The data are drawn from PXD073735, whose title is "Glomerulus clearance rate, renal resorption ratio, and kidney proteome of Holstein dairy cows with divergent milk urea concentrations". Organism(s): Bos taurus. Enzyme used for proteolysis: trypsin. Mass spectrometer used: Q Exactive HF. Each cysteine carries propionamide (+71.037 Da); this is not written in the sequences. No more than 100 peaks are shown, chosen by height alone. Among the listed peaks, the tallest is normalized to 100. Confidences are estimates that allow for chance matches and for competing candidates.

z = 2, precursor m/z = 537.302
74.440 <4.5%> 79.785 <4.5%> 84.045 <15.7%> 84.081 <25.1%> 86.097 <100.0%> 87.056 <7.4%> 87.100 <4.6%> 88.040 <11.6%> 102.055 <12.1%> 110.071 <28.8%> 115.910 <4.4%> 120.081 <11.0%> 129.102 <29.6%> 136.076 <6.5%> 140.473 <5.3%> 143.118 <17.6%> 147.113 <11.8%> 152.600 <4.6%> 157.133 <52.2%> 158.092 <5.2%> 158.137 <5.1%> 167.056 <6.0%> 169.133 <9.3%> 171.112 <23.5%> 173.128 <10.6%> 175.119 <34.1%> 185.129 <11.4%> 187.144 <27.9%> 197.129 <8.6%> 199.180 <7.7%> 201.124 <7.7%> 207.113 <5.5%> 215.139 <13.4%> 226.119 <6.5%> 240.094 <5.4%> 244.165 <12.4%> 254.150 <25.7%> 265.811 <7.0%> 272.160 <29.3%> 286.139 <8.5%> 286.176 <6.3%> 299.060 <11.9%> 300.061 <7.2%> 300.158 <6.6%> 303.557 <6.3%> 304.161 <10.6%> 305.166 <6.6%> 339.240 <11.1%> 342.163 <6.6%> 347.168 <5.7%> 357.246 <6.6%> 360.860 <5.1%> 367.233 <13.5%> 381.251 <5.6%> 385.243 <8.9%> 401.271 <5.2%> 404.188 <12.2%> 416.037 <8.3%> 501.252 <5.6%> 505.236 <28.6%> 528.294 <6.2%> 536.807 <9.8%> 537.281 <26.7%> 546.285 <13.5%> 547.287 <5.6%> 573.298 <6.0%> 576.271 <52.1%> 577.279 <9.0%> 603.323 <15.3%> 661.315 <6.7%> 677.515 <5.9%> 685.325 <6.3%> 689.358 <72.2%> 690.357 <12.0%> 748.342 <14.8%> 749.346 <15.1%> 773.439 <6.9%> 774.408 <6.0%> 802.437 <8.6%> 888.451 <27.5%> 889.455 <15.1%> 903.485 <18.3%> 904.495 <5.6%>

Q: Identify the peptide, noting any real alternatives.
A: {"VATILATGGN(deam)R": 0.98}

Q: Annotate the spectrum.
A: [(86.097, "Imm-L/I"), (87.100, "Imm-L/I M+1"), (143.118, "a2"), (157.133, "internal LA-CO"), (158.092, "y1-NH3"), (158.137, "internal LA-CO M+1"), (171.112, "b2"), (175.119, "y1"), (185.129, "internal LA"), (187.144, "internal TI-CO"), (197.129, "internal TI-H2O"), (215.139, "internal TI"), (244.165, "a3"), (254.150, "b3-H2O"), (272.160, "b3"), (286.176, "internal ATI"), (347.168, "y3"), (357.246, "a4"), (367.233, "b4-H2O"), (385.243, "b4"), (404.188, "y4"), (505.236, "y5"), (528.294, "precursor-H2O++"), (576.271, "y6"), (577.279, "y6 M+1"), (689.358, "y7"), (690.357, "y7 M+1"), (802.437, "y8"), (903.485, "y9"), (904.495, "y9 M+1")]

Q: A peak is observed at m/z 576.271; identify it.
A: At m/z 576.271: y6, corresponding to the last 6 residues (ATGGNR), charge 1+.